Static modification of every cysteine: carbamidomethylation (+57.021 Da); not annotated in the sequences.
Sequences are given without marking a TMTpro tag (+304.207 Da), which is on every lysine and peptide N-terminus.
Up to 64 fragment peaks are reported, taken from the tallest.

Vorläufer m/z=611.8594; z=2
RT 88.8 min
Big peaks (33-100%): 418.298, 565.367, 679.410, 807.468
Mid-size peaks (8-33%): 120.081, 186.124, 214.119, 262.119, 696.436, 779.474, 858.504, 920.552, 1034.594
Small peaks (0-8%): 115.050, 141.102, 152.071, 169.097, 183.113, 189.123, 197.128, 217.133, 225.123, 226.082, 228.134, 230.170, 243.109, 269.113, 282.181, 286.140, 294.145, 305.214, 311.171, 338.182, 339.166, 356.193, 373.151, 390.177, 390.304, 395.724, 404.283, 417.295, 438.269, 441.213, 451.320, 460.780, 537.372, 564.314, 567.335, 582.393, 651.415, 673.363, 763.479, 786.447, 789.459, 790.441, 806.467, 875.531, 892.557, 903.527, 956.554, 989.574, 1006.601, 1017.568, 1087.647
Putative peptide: LFNQINVA [very high]
Elemental formula: C50[13C]7H92N12[15N]2O15
Error: +0.0 ppm
Matched intensity: 81%
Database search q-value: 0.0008
Source protein: COP9 signalosome complex subunit 5 (Cops5, F7EUU4)
Position in protein: 382-389
Species: Rattus norvegicus
Order not fixed by the main ion series: V7-A8
Fragment annotation: [(807.468, "b4"), (418.298, "b1"), (679.410, "b3"), (565.367, "b2"), (120.081, "F immonium"), (186.124, "internal-NV-CO"), (779.474, "a4"), (262.119, "internal-FN"), (214.119, "internal-NV"), (920.552, "b5"), (1034.594, "b6"), (790.441, "b4-NH3"), (228.134, "internal-IN"), (390.304, "a1"), (189.123, "y2"), (243.109, "internal-NQ"), (305.214, "tag ion"), (651.415, "a3"), (892.557, "a5"), (537.372, "a2"), (903.527, "b5-NH3"), (1006.601, "a6"), (1017.568, "b6-NH3"), (390.177, "internal-FNQ"), (356.193, "internal-NQI"), (286.140, "y3-NH3"), (789.459, "b4-H2O")]

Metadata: The sample is from Rattus norvegicus. Recorded for this sample: material: hippocampus; time: young adult (8 weeks old at start); tmt mix: ethanol gavage and water gavage rats; fraction: 13. Protein cleavage by trypsin. Which instrument? Q Exactive HF.